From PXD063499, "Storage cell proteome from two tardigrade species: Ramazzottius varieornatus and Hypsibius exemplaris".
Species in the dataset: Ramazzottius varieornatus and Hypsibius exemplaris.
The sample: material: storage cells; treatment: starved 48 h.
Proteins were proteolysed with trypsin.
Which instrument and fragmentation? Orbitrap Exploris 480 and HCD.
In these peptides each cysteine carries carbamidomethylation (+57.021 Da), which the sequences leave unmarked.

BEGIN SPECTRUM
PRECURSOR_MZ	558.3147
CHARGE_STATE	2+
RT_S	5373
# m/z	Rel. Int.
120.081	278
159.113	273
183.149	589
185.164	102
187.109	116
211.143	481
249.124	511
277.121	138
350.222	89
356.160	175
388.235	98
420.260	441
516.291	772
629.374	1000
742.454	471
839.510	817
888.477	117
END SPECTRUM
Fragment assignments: {"629.374": "y6", "839.510": "y8", "516.291": "y5", "183.149": "internal PL-CO", "249.124": "a2", "211.143": "internal PL", "742.454": "y7", "420.260": "y8++", "120.081": "F immonium", "356.160": "b3-H2O", "277.121": "b2", "388.235": "y3"}
Interpretation: EFPLLGAVNR
Probability: 0.99
PTMs: none | Elemental formula: C51H82N14O14 | Bonds covered: 5 of 9 | Species: Ramazzottius varieornatus | Neutral mass: 1114.615 Da